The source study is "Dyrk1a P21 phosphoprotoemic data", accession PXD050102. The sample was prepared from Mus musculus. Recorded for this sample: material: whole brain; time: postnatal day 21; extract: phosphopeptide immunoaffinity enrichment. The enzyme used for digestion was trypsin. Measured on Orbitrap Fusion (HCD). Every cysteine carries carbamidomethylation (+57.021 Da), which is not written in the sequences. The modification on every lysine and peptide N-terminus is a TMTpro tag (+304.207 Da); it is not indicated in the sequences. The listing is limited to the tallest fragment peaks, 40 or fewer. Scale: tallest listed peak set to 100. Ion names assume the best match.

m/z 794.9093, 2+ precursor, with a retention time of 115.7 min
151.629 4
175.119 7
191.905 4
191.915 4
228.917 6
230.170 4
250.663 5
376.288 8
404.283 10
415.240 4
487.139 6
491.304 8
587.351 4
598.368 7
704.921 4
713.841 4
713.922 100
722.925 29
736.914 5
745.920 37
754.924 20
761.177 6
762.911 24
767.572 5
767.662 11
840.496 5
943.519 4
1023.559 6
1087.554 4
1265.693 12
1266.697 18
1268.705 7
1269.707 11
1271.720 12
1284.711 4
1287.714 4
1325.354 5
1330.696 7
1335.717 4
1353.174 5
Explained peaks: y1 +R 175.119, b1 +V 404.283, y5-CH4SO 598.368, y7-CH4SO 840.496, y10-H3PO4 1087.554, b4-H3PO4 587.351, b7-H3PO4 943.519, a1 376.288, precursor-H3PO4^2 745.920, precursor-CH4SO^2 762.911
Candidates:
1. VGGS[+79.9663]IENLLM[+15.9949]R (0.90)
Mods: phosphorylation on S4 and oxidation on M10
Chemical formula: C58[13C]7H115N16[15N]2O23PS
Theoretical neutral mass: 1587.8016 Da
Precursor mass error: +1.5 ppm
Share of listed intensity explained: 26%
Cleavages seen: 2 of 10
From protein: Sorbin and SH3 domain-containing protein 1 (Sorbs1, Q62417)
Residues: 573-583
Species: Mus musculus
Precursor neutral mass: 1587.804 Da
Stretches of unproven order: G2-M10